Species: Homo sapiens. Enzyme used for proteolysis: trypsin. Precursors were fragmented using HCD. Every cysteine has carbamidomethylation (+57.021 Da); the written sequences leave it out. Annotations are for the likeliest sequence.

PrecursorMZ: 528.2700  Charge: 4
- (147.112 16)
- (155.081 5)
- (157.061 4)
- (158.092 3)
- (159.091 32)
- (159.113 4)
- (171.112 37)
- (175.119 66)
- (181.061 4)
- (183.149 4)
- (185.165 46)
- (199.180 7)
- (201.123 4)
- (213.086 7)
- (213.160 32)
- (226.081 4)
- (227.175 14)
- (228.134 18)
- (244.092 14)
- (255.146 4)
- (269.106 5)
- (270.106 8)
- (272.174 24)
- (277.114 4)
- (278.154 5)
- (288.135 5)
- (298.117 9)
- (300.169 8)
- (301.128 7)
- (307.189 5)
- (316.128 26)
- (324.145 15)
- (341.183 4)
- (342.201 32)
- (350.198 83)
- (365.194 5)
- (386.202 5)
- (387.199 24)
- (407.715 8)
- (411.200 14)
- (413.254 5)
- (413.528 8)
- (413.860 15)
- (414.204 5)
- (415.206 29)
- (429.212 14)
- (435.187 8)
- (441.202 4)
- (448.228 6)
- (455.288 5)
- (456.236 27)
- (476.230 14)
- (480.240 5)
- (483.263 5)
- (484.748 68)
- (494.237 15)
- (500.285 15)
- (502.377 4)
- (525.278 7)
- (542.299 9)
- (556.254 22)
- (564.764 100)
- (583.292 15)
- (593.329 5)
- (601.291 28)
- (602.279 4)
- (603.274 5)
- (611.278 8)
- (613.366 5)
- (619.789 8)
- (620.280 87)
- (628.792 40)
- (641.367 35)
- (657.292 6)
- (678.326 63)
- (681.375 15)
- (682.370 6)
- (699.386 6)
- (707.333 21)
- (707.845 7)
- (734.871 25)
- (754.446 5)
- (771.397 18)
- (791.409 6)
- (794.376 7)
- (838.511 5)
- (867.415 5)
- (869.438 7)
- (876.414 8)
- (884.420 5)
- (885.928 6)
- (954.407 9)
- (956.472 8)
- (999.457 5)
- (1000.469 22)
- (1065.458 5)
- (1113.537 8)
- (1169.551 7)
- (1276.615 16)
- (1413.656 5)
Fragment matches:
| m/z | ion |
|---|---|
| 175.119 | y1 |
| 387.199 | y3 |
| 699.386 | y6 |
| 350.198 | y6++ |
| 407.715 | y7++ |
| 456.236 | y8++ |
| 484.748 | y9++ |
| 564.764 | y10++ |
| 628.792 | y11++ |
| 678.326 | y12++ |
| 734.871 | y13++ |
| 791.409 | y14++ |
| 213.160 | b2 |
| 342.201 | b3 |
| 641.367 | b5 |
| 754.446 | b6 |
| 158.092 | y1-NH3 |
| 583.292 | y5-NH3 |
| 681.375 | y6-H2O |
| 682.370 | y6-NH3 |
| 476.230 | y9-NH3++ |
| 556.254 | y10-NH3++ |
| 619.789 | y11-H2O++ |
| 620.280 | y11-NH3++ |
| 185.165 | a2 |
| 613.366 | a5 |
| 155.081 | internal-GP |
| 199.180 | internal-II-CO |
| 213.086 | internal-PD |
| 227.175 | internal-II |
| 228.134 | internal-VQ |
| 270.106 | internal-GPD |
| 272.174 | internal-WI-CO |
| 288.135 | internal-EW-CO |
| 298.117 | internal-EW-H2O |
| 300.169 | internal-WI |
| 316.128 | internal-EW |
| 411.200 | internal-EWI-H2O |
| 413.254 | internal-WII |
| 429.212 | internal-EWI |
| 525.278 | internal-PDVGR |
| 542.299 | internal-EWII |
| 159.091 | imm. W |
Top candidate: LVEWIIVQCGPDVGRPDR at M+1
ID confidence: 90%
Competing matches: none
Modified residues: only the fixed ones
Measured neutral mass: 2109.051 Da (M+1 peak)
Order not fixed by the main ion series: L1-V2, V13-R15, P16-D17